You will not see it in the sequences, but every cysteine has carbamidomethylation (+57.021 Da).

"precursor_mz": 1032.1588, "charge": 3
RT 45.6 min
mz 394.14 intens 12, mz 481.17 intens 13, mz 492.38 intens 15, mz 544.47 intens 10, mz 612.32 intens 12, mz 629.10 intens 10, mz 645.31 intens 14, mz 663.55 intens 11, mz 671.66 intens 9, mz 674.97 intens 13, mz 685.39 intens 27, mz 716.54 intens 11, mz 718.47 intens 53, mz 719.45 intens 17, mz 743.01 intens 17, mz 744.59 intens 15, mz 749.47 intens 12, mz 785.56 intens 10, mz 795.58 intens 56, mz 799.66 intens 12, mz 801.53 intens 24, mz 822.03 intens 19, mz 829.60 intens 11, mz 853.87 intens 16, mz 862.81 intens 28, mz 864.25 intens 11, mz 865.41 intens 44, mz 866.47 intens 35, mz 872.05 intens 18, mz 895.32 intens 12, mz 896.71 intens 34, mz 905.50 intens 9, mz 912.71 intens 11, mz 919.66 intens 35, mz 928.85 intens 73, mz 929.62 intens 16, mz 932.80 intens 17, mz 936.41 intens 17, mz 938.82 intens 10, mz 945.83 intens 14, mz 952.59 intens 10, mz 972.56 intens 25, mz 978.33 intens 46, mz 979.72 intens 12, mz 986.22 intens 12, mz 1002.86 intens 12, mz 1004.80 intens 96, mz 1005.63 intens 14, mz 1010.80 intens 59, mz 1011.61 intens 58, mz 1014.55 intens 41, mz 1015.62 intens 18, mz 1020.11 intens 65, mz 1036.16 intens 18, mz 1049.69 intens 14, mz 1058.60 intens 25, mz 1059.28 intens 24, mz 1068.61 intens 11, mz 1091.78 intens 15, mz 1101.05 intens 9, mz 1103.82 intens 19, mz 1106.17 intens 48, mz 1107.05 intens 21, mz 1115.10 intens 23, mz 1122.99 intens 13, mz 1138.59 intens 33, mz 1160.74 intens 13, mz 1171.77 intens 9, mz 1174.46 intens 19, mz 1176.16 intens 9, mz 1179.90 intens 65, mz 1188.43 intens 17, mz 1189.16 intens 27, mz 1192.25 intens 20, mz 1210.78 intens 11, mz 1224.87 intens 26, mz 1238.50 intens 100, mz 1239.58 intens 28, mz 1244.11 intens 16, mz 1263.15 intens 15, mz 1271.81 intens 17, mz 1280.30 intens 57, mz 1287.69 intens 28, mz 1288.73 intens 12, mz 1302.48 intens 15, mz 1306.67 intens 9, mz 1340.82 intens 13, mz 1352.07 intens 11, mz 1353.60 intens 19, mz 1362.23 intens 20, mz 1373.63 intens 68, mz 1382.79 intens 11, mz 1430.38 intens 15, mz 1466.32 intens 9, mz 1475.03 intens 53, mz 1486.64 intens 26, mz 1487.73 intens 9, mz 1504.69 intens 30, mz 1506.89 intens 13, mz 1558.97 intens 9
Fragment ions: {"y8": 718.47, "y9 +M(+15.99)": 865.41, "y10 +I": 978.33, "y12 +FI": 1238.50, "y15(2+) +THI": 795.58, "y17(2+) +SD": 896.71, "b10": 1174.46, "b11 +Q": 1302.48, "b13 +SD": 1504.69, "b15(2+) +TH": 872.05, "b16(2+) +I": 928.85, "b18(2+) +FI": 1058.60, "b19(2+) +I": 1115.10, "b13-18": 1486.64, "b16-18(2+)": 919.66, "b19-18(2+)": 1106.17, "y8 13C": 719.45, "y12 13C": 1239.58, "b13-18 13C": 1487.73}
Proposed peptide: EELFQGDAFHQSDTHIFIIM(+15.99)GASGDLAK with an M+1 precursor
Confidence in the match: likely, 70%
Competing matches: EELFQGDAFHQ(+0.98)SDTHIFIIM(+15.99)GASGDLAK (long shot, 10%)
Species: Homo sapiens

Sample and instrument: The sample under study is from Homo sapiens. Peptides were produced with trypsin as the protease. Instrument and fragmentation method: LTQ Orbitrap, CID. Expect fragment mass errors of up to 0.5 m/z.